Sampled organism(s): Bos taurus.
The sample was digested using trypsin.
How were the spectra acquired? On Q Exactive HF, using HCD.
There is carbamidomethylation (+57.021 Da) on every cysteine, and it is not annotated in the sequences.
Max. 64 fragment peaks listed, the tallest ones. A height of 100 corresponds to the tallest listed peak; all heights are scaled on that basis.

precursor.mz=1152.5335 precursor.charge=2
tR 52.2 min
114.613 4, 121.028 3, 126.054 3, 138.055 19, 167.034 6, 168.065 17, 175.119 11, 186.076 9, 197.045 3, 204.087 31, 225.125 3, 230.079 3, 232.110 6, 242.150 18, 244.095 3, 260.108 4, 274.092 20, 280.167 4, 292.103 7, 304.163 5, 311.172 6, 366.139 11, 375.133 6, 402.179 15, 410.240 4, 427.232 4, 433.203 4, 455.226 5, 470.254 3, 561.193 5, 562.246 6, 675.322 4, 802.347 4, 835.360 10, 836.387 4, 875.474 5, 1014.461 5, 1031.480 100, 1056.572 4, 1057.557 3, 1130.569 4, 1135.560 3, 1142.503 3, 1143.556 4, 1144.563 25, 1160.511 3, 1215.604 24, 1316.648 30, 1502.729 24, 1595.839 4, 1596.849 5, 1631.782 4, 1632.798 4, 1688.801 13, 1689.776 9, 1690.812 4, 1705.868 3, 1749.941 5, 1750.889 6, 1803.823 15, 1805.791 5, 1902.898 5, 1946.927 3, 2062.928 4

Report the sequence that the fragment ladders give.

Precursor m/z = 1152.5335, charge = 2+, neutral mass = 2303.052 Da.

y ladder, read from the C-terminal end, beginning with water plus a proton (19.018):
y1 175.119: +156.101 = R
y2 304.163: +129.044 = E
y3 433.203: +129.040 = E
y4 562.246: +129.043 = E
y5 675.322: +113.076 = L/I
y6 835.360: +160.038 = C(+57.02)
y8 1031.480: +196.120 = a gap, perhaps P + V
y9 1144.563: +113.083 = L/I
y10 1215.604: +71.041 = A
y11 1316.648: +101.044 = T
y12 1502.729: +186.081 = W
y13 1631.782: +129.053 = E
y14 1688.801: +57.019 = G
y15 1803.823: +115.022 = D
y16 1902.898: +99.075 = V
y17 2062.928: +160.030 = C(+57.02)
The whole peptide (MH+) lies 241.13 above the last y ion, matching a gap, perhaps L/I + Q

Reading the b ions from the N-terminus, with a proton (1.007) as the start:
b2 242.150: +241.143 = a gap, perhaps L/I + Q
b3 402.179: +160.029 = C(+57.02)
b 802.347: +400.168 = residues left unassigned
b 1160.511: +358.164 = residues left unassigned

Result: [241.143]CVDGEWTAL[196.120]CLEEER, incomplete where a mass is shown. Mass does not tell L from I, so L stands for either.

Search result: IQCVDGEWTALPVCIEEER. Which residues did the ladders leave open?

241.143 Da is IQ, whose residues add up to 241.143.
196.120 Da is PV, whose residues add up to 196.121.
The peptide's calculated mass is 2303.056 Da.

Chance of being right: 99%
Ion assignments: y1 175.12, y2 304.16, y3 433.20, y4 562.25, y5 675.32, y6 835.36, y8 1031.48, y9 1144.56, y10 1215.60, y11 1316.65, y12 1502.73, y13 1631.78, y14 1688.80, y15 1803.82, y16 1902.90, y17 2062.93, b2 242.15, b3 402.18, b7 802.35, b10 1160.51, y8-NH3 1014.46, y14-NH3²⁺ 836.39, b2-NH3 225.13, b10-H2O 1142.50, int CV-CO 232.11, int CV 260.11, int CVD 375.13, y13 isotope 1632.80